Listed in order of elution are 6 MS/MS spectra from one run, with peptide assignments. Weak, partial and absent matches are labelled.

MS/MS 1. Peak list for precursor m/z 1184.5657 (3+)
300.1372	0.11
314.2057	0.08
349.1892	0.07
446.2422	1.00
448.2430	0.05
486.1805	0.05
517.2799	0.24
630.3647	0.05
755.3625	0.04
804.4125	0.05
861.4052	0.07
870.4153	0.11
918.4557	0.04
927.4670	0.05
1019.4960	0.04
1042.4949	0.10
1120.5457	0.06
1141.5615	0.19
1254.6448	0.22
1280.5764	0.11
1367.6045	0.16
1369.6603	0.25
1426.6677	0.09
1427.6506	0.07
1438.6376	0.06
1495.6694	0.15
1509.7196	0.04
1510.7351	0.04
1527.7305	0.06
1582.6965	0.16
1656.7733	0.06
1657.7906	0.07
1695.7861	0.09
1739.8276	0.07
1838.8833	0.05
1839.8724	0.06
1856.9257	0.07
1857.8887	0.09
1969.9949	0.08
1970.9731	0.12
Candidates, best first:
#1 TIVFNTNHDVLDGTETVISGASC[Carbamidomethyl]TTNC[Propionamide]LAPMAK (90%)
Modified residues: carbamidomethylation on C23 and propionamide on C27; Calculated monoisotopic mass: 3550.6742 Da; Precursor error: +0.3 ppm; Explained intensity: 90%; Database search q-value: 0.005; Protein: Glyceraldehyde-3-phosphate dehydrogenase (gapC, Q8DVV3); Species: Streptococcus mutans; Residues whose order the peaks leave open: T1-V3, F4-H8, T16-V17, M31-K33
Annotated peaks:
300.1372	0.11 [internal APM]
314.2057	0.08 [b3]
349.1892	0.07 [y3]
446.2422	1.00 [y4]
448.2430	0.05 [unknown]
486.1805	0.05 [unknown]
517.2799	0.24 [y5]
630.3647	0.05 [y6]
755.3625	0.04 [b14-H2O++]
804.4125	0.05 [y7]
861.4052	0.07 [unknown]
870.4153	0.11 [b16-H2O++]
918.4557	0.04 [y8]
927.4670	0.05 [b8]
1019.4960	0.04 [y9]
1042.4949	0.10 [b9]
1120.5457	0.06 [y10]
1141.5615	0.19 [b10]
1254.6448	0.22 [b11]
1280.5764	0.11 [y11]
1367.6045	0.16 [y12]
1369.6603	0.25 [b12]
1426.6677	0.09 [b13]
1427.6506	0.07 [unknown]
1438.6376	0.06 [y13]
1495.6694	0.15 [y14]
1509.7196	0.04 [b14-H2O]
1510.7351	0.04 [b14-NH3]
1527.7305	0.06 [b14]
1582.6965	0.16 [y15]
1656.7733	0.06 [b15]
1657.7906	0.07 [b15 M+1]
1695.7861	0.09 [y16]
1739.8276	0.07 [b16-H2O]
1838.8833	0.05 [b17-H2O]
1839.8724	0.06 [b17-NH3]
1856.9257	0.07 [b17]
1857.8887	0.09 [unknown]
1969.9949	0.08 [b18]
1970.9731	0.12 [unknown]

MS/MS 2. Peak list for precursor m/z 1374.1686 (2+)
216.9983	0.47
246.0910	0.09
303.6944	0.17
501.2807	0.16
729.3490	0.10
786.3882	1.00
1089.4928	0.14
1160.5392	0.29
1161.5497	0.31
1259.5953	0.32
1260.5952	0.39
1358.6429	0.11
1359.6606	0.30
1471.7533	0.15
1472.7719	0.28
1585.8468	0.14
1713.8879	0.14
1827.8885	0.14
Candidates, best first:
#1 NMITGAAQMDGAILVVASTDGPMPQTR isolated at M+2 (70%)
#2 NMITGAAQ[Deamidated]MDGAILVVASTDGPMPQTR isolated at M+1 (15%)
Either deamidation, or the instrument picked a heavier isotope.
Protein: Elongation factor Tu (tuf, P72483); Species: Streptococcus mutans
Annotated peaks (best match):
216.9983	0.47 [unknown]
246.0910	0.09 [b2]
303.6944	0.17 [unknown]
501.2807	0.16 [y4]
729.3490	0.10 [unknown]
786.3882	1.00 [y7]
1089.4928	0.14 [y10]
1160.5392	0.29 [y11]
1161.5497	0.31 [y11 M+1]
1259.5953	0.32 [y12]
1260.5952	0.39 [y12 M+1]
1358.6429	0.11 [unknown]
1359.6606	0.30 [unknown]
1471.7533	0.15 [y14]
1472.7719	0.28 [unknown]
1585.8468	0.14 [unknown]
1713.8879	0.14 [unknown]
1827.8885	0.14 [b19-NH3]

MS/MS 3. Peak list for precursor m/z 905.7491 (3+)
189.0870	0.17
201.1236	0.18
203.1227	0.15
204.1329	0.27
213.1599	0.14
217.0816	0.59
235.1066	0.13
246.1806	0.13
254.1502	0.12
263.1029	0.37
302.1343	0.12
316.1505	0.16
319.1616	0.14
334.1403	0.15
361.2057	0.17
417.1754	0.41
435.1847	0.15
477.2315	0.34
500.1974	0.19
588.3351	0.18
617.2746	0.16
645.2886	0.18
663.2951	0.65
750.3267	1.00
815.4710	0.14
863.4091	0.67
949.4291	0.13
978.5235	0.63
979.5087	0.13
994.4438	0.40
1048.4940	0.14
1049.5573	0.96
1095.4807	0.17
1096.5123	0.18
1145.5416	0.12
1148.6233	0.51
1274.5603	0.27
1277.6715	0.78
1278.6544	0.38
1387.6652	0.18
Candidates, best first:
#1 SEVSDVFNAVIDGTDATMLSGESAN[Deamidated]GK (98%)
Modified residues: deamidation on N25; Calculated monoisotopic mass: 2714.2229 Da; Precursor error: +1.0 ppm; Explained intensity: 47%; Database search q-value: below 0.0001; Protein: Pyruvate kinase (pyk, A0AAX1K3G1); Species: Streptococcus mutans; Residues whose order the peaks leave open: S1-E2, S4-V6, F7-A9, I11-T17, G21-E22, S23-A24, G26-K27
Annotated peaks:
189.0870	0.17 [a2]
201.1236	0.18 [internal LS]
203.1227	0.15 [unknown]
204.1329	0.27 [y2]
213.1599	0.14 [internal VI]
217.0816	0.59 [b2]
235.1066	0.13 [unknown]
246.1806	0.13 [unknown]
254.1502	0.12 [unknown]
263.1029	0.37 [unknown]
302.1343	0.12 [y3-NH3]
316.1505	0.16 [b3]
319.1616	0.14 [y3]
334.1403	0.15 [unknown]
361.2057	0.17 [unknown]
417.1754	0.41 [unknown]
435.1847	0.15 [unknown]
477.2315	0.34 [y5]
500.1974	0.19 [b5-H2O]
588.3351	0.18 [unknown]
617.2746	0.16 [b6]
645.2886	0.18 [y7-H2O]
663.2951	0.65 [y7]
750.3267	1.00 [y8]
815.4710	0.14 [unknown]
863.4091	0.67 [y9]
949.4291	0.13 [b9]
978.5235	0.63 [unknown]
979.5087	0.13 [unknown]
994.4438	0.40 [y10]
1048.4940	0.14 [b10]
1049.5573	0.96 [unknown]
1095.4807	0.17 [unknown]
1096.5123	0.18 [unknown]
1145.5416	0.12 [unknown]
1148.6233	0.51 [unknown]
1274.5603	0.27 [unknown]
1277.6715	0.78 [unknown]
1278.6544	0.38 [unknown]
1387.6652	0.18 [unknown]

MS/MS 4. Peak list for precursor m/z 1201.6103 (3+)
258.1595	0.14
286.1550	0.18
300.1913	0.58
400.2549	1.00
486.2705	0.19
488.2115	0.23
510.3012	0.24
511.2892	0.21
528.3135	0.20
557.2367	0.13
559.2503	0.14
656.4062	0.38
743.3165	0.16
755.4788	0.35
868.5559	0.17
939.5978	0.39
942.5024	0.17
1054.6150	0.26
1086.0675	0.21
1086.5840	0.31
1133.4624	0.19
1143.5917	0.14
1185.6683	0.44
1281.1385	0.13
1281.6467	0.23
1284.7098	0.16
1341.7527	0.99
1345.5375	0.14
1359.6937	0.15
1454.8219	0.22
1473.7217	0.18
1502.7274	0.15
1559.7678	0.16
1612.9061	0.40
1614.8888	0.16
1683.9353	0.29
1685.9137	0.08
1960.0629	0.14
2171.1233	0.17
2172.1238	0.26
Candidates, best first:
#1 TVVWNGPMGVFENPDFQ[Deamidated]AGTIGVMDAIVKQPGVK (55%)
#2 TVVWNGPMGVFEN[Deamidated]PDFQAGTIGVMDAIVKQPGVK (40%)
The peaks do not settle the modification site.
Protein: Phosphoglycerate kinase (pgk, Q8DVV2); Species: Streptococcus mutans
Annotated peaks (best match):
258.1595	0.14 [internal VW-CO]
286.1550	0.18 [internal VW]
300.1913	0.58 [b3]
400.2549	1.00 [y4]
486.2705	0.19 [b4]
488.2115	0.23 [internal FENP]
510.3012	0.24 [unknown]
511.2892	0.21 [y5-NH3]
528.3135	0.20 [y5]
557.2367	0.13 [unknown]
559.2503	0.14 [unknown]
656.4062	0.38 [y6]
743.3165	0.16 [unknown]
755.4788	0.35 [y7]
868.5559	0.17 [y8]
939.5978	0.39 [y9]
942.5024	0.17 [unknown]
1054.6150	0.26 [y10]
1086.0675	0.21 [unknown]
1086.5840	0.31 [y21++]
1133.4624	0.19 [unknown]
1143.5917	0.14 [y22++]
1185.6683	0.44 [y11]
1281.1385	0.13 [unknown]
1281.6467	0.23 [y24++]
1284.7098	0.16 [y12]
1341.7527	0.99 [y13]
1345.5375	0.14 [unknown]
1359.6937	0.15 [y26++]
1454.8219	0.22 [y14]
1473.7217	0.18 [y28++]
1502.7274	0.15 [unknown]
1559.7678	0.16 [unknown]
1612.9061	0.40 [y16]
1614.8888	0.16 [unknown]
1683.9353	0.29 [y17]
1685.9137	0.08 [unknown]
1960.0629	0.14 [y19]
2171.1233	0.17 [unknown]
2172.1238	0.26 [y21]

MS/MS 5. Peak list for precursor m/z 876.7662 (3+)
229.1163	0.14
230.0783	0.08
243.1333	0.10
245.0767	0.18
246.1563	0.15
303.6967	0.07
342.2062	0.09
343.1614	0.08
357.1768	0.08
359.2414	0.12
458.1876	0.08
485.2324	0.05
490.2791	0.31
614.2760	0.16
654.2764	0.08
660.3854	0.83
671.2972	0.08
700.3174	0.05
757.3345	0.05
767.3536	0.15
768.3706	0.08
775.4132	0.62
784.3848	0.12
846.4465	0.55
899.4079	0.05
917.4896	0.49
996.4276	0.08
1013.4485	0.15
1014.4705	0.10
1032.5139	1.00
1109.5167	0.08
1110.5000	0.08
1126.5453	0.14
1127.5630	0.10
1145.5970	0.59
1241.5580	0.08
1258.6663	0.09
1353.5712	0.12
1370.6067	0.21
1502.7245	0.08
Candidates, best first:
#1 IENQQ[Deamidated]GIDNIDEIIDAADGIMIAR (85%)
#2 IENQ[Deamidated]QGIDNIDEIIDAADGIMIAR (10%)
The peaks do not settle the modification site.
Modified residues: deamidation on Q5; Calculated monoisotopic mass: 2627.2749 Da; Precursor error: +0.7 ppm; Explained intensity: 92%; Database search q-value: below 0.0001; Protein: Pyruvate kinase (pyk, A0AAX1K3G1); Species: Streptococcus mutans; Residues whose order the peaks leave open: I1-E2, G19-I20, A23-R24
Annotated peaks (best match):
229.1163	0.14 [internal ID]
230.0783	0.08 [internal DN]
243.1333	0.10 [b2]
245.0767	0.18 [internal DE]
246.1563	0.15 [y2]
303.6967	0.07 [unknown]
342.2062	0.09 [unknown]
343.1614	0.08 [internal IDN]
357.1768	0.08 [b3]
359.2414	0.12 [y3]
458.1876	0.08 [internal DNID]
485.2324	0.05 [b4]
490.2791	0.31 [y4]
614.2760	0.16 [b5]
654.2764	0.08 [b6-NH3]
660.3854	0.83 [y6]
671.2972	0.08 [b6]
700.3174	0.05 [unknown]
757.3345	0.05 [unknown]
767.3536	0.15 [b7-NH3]
768.3706	0.08 [unknown]
775.4132	0.62 [y7]
784.3848	0.12 [b7]
846.4465	0.55 [y8]
899.4079	0.05 [b8]
917.4896	0.49 [y9]
996.4276	0.08 [b9-NH3]
1013.4485	0.15 [b9]
1014.4705	0.10 [unknown]
1032.5139	1.00 [y10]
1109.5167	0.08 [b10-NH3]
1110.5000	0.08 [unknown]
1126.5453	0.14 [b10]
1127.5630	0.10 [y21-H2O++]
1145.5970	0.59 [y11]
1241.5580	0.08 [b11]
1258.6663	0.09 [y12]
1353.5712	0.12 [b12-NH3]
1370.6067	0.21 [b12]
1502.7245	0.08 [unknown]

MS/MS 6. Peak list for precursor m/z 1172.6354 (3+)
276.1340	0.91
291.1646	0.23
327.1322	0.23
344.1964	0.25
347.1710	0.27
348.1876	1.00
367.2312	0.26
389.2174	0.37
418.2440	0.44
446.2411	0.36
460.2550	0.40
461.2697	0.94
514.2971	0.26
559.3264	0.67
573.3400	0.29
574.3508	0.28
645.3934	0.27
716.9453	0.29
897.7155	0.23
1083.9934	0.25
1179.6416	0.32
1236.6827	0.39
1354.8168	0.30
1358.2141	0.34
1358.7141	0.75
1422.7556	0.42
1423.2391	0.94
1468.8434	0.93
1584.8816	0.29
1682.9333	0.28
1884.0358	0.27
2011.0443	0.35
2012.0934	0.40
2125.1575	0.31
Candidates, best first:
#1 AVAGFLLENEIAYIQEAVDN[Deamidated]PVRPFIAILGGSK (55%)
#2 AVAGFLLENEIAYIQ[Deamidated]EAVDNPVRPFIAILGGSK (15%)
#3 AVAGFLLEN[Deamidated]EIAYIQEAVDNPVRPFIAILGGSK (10%)
The peaks do not settle the modification site.
Annotated peaks (best match):
276.1340	0.91 [internal AGF]
291.1646	0.23 [y3]
327.1322	0.23 [unknown]
344.1964	0.25 [unknown]
347.1710	0.27 [unknown]
348.1876	1.00 [y4]
367.2312	0.26 [unknown]
389.2174	0.37 [internal AGFL]
418.2440	0.44 [a5]
446.2411	0.36 [b5]
460.2550	0.40 [unknown]
461.2697	0.94 [y5]
514.2971	0.26 [unknown]
559.3264	0.67 [b6]
573.3400	0.29 [unknown]
574.3508	0.28 [y6]
645.3934	0.27 [y7]
716.9453	0.29 [unknown]
897.7155	0.23 [unknown]
1083.9934	0.25 [unknown]
1179.6416	0.32 [unknown]
1236.6827	0.39 [y23++]
1354.8168	0.30 [y13]
1358.2141	0.34 [y25++]
1358.7141	0.75 [y25++ M+1]
1422.7556	0.42 [y26++]
1423.2391	0.94 [unknown]
1468.8434	0.93 [unknown]
1584.8816	0.29 [y15]
1682.9333	0.28 [unknown]
1884.0358	0.27 [y18]
2011.0443	0.35 [unknown]
2012.0934	0.40 [y19]
2125.1575	0.31 [y20]

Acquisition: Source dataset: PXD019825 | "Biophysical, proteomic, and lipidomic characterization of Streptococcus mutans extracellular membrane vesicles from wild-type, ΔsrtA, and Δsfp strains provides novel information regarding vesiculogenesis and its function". The sample originates from Streptococcus mutans serotype C. The sample: material: cytoplasmic membrane; medium: Terleckyj defined medium; genotype: sfp deletion. The digesting enzyme was trypsin. Acquired on Q Exactive HF.